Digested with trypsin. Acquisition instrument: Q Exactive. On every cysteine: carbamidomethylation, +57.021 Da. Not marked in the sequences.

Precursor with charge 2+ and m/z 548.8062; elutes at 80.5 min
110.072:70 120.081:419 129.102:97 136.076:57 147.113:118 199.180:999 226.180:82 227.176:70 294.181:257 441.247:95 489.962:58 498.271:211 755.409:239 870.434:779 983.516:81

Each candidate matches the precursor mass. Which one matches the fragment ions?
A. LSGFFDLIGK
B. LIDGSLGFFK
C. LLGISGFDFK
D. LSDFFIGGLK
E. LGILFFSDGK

B - LIDGSLGFFK. Compare the matched b and y ions: 2 for A, 8 for B, 5 for C, 2 for D and 2 for E.

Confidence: 99%
Ions assigned:
y1: 147.113
y2: 294.181
y3: 441.247
y4: 498.271
y7: 755.409
y8: 870.434
y9: 983.516
b2: 227.176
y1-H2O: 129.102
a2: 199.180
imm(F): 120.081